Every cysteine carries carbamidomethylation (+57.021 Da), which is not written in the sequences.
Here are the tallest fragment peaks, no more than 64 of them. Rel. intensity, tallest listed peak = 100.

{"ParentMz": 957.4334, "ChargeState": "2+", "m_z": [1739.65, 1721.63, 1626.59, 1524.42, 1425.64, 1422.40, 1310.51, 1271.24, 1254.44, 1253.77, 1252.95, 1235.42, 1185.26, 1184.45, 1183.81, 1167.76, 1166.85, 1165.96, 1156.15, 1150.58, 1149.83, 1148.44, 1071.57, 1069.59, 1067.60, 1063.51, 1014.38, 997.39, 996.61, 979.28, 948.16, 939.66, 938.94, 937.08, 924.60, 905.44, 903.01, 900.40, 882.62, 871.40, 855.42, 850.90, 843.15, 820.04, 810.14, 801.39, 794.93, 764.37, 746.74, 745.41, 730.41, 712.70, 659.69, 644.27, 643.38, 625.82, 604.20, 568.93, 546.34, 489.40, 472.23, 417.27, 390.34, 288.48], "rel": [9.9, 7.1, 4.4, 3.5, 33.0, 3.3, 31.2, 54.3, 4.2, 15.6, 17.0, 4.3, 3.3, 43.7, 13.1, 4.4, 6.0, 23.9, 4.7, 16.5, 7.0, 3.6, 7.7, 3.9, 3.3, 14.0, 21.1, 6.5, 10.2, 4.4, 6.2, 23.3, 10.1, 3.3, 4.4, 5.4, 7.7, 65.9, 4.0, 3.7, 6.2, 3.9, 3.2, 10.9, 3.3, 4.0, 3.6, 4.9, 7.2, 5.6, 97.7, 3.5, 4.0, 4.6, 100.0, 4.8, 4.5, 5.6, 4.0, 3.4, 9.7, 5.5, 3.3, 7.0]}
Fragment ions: {"y3": 417.27, "y4": 546.34, "y5": 643.38, "y6": 730.41, "y8": 900.40, "y9": 1063.51, "y10": 1150.58, "y11": 1310.51, "y12": 1425.64, "y14 2+": 820.04, "y15 2+": 855.42, "b4": 390.34, "b5": 489.40, "b6": 604.20, "b7": 764.37, "b9": 1014.38, "b10": 1071.57, "b11": 1184.45, "b12": 1271.24, "b15": 1626.59, "b16": 1739.65, "b5-NH3": 472.23, "b9-H2O": 996.61, "b12-NH3": 1254.44, "b16-H2O": 1721.63, "y5 iso1": 644.27, "b11 iso1": 1185.26}
Proposed peptides:
1. GFANVDCSYGLSPEELR (prob. 99%)
Modifications: only the fixed ones | Precursor error: -5.4 ppm | Bond coverage: 15 of 16 | Residues whose order the peaks leave open: G1-F2

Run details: The material is from Oryza sativa. Sample details: material: undifferentiated cultured cells; extract: tryptic digest; fraction: IEF fraction 1. Digestion enzyme: trypsin. Data acquired on LTQ Orbitrap. MS2 resolution: low (0.5 m/z tolerance).